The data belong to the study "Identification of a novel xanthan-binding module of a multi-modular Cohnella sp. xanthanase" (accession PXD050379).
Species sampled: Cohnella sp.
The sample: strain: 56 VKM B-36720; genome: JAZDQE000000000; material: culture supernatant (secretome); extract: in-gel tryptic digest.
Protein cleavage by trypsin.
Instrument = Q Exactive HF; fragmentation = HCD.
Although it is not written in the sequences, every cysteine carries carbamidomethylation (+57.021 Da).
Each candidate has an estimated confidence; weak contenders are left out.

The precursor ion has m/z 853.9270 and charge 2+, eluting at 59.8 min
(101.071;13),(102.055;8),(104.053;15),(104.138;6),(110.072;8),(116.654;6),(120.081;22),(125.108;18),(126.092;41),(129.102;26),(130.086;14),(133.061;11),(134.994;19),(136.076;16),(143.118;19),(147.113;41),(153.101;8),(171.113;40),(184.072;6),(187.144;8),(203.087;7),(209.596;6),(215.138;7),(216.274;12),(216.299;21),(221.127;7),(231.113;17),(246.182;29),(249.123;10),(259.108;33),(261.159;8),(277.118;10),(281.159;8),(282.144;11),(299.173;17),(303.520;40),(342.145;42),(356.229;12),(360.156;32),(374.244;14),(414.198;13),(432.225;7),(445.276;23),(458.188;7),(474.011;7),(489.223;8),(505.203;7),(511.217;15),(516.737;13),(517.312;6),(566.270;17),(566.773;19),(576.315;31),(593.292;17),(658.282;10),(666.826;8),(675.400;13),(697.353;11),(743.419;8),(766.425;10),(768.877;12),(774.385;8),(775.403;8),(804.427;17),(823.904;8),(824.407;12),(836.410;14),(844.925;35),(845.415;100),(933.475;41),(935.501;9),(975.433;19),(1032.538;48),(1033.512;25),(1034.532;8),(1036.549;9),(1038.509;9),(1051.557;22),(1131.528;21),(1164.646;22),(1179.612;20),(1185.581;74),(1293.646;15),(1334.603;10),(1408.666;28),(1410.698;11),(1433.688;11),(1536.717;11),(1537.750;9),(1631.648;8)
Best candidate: [Acetyl]-KQDNFVEEVMAQVK
Certainty: fairly confident, 90%
Modified residues: acetylation on the N-terminus | Monoisotopic mass: 1705.8345 Da | Precursor error: +2.9 ppm | Explained intensity: 51%
Identified fragments:
101.071: imm(Q)
102.055: imm(E)
104.053: imm(M)
120.081: imm(F)
129.102: y1-H2O
130.086: y1-NH3
143.118: a1
147.113: y1
171.113: b1
203.087: int(MA)
246.182: y2
281.159: b2-H2O
282.144: b2-NH3
299.173: b2
356.229: y3-H2O
374.244: y3
414.198: b3
445.276: y4
505.203: int(QDNF)
511.217: b4-NH3
516.737: b8^2
566.270: b9^2
566.773: b9^2+i
576.315: y5
658.282: b5-NH3
768.877: y13^2
774.385: b6
804.427: y7
844.925: precursor-H2O^2
845.415: precursor-NH3^2
933.475: y8
1032.538: y9
1131.528: b9
1179.612: y10
1293.646: y11
1408.666: y12
1536.717: y13